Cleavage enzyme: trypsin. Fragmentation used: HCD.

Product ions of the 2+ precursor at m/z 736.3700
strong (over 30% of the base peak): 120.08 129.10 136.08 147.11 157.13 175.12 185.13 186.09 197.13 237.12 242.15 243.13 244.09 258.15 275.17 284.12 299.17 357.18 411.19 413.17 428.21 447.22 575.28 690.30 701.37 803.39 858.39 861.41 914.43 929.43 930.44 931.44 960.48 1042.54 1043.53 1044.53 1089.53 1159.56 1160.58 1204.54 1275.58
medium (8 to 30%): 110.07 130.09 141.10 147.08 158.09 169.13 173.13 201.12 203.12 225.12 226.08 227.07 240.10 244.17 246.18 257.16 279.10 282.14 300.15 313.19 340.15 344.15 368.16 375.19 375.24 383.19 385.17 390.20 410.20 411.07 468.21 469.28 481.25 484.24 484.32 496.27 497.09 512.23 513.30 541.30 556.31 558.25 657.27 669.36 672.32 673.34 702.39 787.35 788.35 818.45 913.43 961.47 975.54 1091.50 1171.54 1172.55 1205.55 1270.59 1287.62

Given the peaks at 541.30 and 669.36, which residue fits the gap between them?
Observed difference: 128.06. Matching residue: glutamine (Q). Residue mass: 128.06.

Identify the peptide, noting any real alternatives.
ALQDLQLDQGN(deam)QK
Estimated confidence: very likely

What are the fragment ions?
147.11,y1
275.17,y2
390.20,y3
447.22,y4
575.28,y5
690.30,y6
803.39,y7
931.44,y8
1044.53,y9
1159.56,y10
1287.62,y11
185.13,b2
313.19,b3
428.21,b4
541.30,b5
669.36,b6
129.10,y1-H2O
130.09,y1-NH3
257.16,y2-H2O
258.15,y2-NH3
558.25,y5-NH3
913.43,y8-H2O
1270.59,y11-NH3
410.20,b4-H2O
411.19,b4-NH3
157.13,a2
513.30,a5
357.18,LQD internal
Likely also present: QGLELAADC(cam)HLSR (2+, m/z 735.36): y1 175.12, b2 186.09, b3 299.17, y6 787.35, y7 858.39, y8 929.43